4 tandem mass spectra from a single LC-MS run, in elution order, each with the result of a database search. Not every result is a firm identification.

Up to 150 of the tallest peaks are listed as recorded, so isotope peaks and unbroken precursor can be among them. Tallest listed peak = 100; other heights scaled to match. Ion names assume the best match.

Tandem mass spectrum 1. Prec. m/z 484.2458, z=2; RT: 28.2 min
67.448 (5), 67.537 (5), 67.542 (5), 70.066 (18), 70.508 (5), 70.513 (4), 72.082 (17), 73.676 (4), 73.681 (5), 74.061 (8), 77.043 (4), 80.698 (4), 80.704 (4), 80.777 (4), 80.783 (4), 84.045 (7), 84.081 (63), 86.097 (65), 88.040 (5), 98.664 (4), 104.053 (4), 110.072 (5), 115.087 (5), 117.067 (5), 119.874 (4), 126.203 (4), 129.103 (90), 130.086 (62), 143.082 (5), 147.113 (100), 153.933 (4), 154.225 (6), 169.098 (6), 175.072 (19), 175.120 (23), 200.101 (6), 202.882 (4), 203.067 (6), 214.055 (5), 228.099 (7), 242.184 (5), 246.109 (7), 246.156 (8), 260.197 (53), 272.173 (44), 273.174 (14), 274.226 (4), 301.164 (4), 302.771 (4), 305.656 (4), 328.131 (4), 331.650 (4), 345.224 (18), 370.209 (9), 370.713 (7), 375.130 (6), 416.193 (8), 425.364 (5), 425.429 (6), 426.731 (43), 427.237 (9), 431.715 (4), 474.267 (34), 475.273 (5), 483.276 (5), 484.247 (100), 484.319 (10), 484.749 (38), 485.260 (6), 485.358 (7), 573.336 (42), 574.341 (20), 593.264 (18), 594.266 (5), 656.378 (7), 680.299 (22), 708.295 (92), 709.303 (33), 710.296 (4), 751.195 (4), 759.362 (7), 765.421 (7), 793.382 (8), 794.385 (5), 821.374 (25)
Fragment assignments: 84.045 imm(E-H2O); 84.081 imm(K-NH3); 86.097 imm(L/I); 88.040 a1; 129.103 y1-H2O; 130.086 y1-NH3; 147.113 y1; 175.072 a2; 203.067 b2; 242.184 y2-H2O; 260.197 y2; 301.164 internal-SGR; 416.193 b4; 426.731 y7 2+; 427.237 y7 2+ M+1; 484.247 p 2+; 484.749 p 2+ M+1; 680.299 a6; 708.295 b6; 709.303 b6 M+1; 765.421 y6; 793.382 a7; 794.385 a7 M+1; 821.374 b7
Likeliest peptide: DSGRYELK
Match probability: 65%
Precursor neutral mass: 966.477 Da
Another precursor seems to contribute: SGTM[+15.9949]VEVAR, 2+, precursor 483.24. Ions: 175.120 y1; 246.109 b3; 246.156 y2; 345.224 y3; 474.267 y4; 573.336 y5

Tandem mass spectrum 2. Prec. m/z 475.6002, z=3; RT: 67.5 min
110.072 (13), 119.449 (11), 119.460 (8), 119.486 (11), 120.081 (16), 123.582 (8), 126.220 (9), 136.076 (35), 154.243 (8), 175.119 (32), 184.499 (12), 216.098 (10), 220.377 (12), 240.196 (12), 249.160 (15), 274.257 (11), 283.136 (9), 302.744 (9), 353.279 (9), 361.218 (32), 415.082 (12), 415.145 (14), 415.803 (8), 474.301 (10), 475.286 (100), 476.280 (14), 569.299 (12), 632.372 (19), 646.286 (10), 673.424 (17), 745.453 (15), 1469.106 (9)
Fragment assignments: nothing assigned
Likeliest peptide: unknown
Precursor neutral mass: 1423.779 Da

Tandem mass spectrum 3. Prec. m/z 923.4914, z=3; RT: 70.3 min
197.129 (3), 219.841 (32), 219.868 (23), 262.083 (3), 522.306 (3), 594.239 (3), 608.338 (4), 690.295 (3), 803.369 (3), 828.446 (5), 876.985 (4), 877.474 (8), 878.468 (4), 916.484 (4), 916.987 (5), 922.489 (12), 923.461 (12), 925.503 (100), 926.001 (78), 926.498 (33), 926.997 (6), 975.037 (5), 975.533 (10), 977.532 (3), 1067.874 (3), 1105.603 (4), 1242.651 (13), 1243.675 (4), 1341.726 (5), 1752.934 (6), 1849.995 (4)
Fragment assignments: 197.129 internal-VP; 522.306 y4; 594.239 b5; 690.295 b6-NH3; 803.369 b7-NH3; 828.446 y15 2+; 876.985 y16 2+; 916.484 y17-H2O 2+; 916.987 y17-H2O 2+ M+1; 925.503 y17 2+; 926.001 y17 2+ M+1; 926.498 y17 2+ M+2; 926.997 y17 2+ M+3; 975.037 y18 2+; 975.533 y18 2+ M+1; 977.532 y8; 1105.603 y9; 1242.651 y10; 1341.726 y11; 1752.934 y16; 1849.995 y17
Likeliest peptide: AFNNM[+15.9949]LIVPPGSGIVHQVNLEYLAR
Match probability: 90%
PTMs: oxidation on M5; Monoisotopic mass: 2767.4480 Da; Intensity explained: 74%; Precursor neutral mass: 2767.452 Da; Residues the ladder does not order: A1-M5, G11-I14, V18-E21, Y22-R25

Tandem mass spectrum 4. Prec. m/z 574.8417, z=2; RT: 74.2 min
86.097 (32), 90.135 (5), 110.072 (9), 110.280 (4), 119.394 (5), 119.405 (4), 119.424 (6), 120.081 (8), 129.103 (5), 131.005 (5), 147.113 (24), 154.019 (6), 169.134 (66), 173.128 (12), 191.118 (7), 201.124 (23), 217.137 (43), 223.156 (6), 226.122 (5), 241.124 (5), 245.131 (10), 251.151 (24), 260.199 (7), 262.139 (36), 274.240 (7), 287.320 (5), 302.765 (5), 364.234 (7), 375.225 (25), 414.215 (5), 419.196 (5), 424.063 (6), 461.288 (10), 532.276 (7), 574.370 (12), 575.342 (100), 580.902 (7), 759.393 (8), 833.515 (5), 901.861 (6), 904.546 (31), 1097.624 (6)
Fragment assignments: 86.097 imm(L/I); 120.081 imm(F); 129.103 y1-H2O; 147.113 y1; 217.137 a2; 245.131 b2; 260.199 y2; 419.196 internal-AFEA; 833.515 y7; 904.546 y8
Likeliest peptide: LMAFEALLLK
Match probability: 90%
PTMs: none; Monoisotopic mass: 1147.6675 Da; Intensity explained: 28%; Protein match: BcDNA.GH08860 (Tps1, Q9Y119); Precursor neutral mass: 1147.669 Da; Residues the ladder does not order: L1-M2, F4-L8

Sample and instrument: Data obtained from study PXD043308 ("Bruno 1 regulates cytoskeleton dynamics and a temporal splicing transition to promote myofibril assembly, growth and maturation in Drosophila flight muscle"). organism=Drosophila melanogaster. Conditions of this sample: material: flight muscle. Proteins were proteolysed with trypsin. Mass spectrometer: Q Exactive HF. Fragmentation method: HCD.